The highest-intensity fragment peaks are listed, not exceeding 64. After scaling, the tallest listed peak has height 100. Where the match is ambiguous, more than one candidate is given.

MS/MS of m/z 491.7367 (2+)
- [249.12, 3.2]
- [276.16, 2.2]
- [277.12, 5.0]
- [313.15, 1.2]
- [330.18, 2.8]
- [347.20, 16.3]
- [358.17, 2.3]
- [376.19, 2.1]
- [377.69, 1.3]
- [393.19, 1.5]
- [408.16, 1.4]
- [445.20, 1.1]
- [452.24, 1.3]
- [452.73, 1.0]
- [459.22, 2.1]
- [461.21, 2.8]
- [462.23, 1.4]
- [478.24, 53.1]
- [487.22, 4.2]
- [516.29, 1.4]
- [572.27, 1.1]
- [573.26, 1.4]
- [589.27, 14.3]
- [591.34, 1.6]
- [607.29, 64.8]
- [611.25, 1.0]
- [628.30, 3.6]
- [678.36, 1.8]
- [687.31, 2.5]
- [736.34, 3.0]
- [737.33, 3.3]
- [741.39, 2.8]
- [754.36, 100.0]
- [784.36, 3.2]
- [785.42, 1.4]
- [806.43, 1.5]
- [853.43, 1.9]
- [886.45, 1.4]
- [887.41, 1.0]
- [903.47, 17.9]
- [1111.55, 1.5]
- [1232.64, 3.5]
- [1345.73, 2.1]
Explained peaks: 276.16 y2 +TR | 347.20 y3 +A | 478.24 y4 +M | 607.29 y5 +E | 754.36 y6 +F | 377.69 y6++ | 853.43 y7 +V | 376.19 b3 +EVF | 330.18 y3-NH3 | 461.21 y4-NH3 | 589.27 y5-H2O | 736.34 y6-H2O | 737.33 y6-NH3 | 358.17 b3-H2O | 487.22 b4-H2O | 249.12 internal FE-CO | 277.12 internal FE
Interpretation: EVFEMATR
Conf.: 99%
Mods: none; Error: -0.1 ppm; Share of listed intensity explained: 82%; Bond coverage: 6 of 7; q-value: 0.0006

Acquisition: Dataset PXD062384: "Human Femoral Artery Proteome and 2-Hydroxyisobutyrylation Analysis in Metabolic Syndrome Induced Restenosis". This sample is of Homo sapiens origin. The digesting enzyme was trypsin. The mass spectrometer was timsTOF Pro. Fragment m/z values are singly charged equivalents where a charge could be assigned, and as recorded otherwise.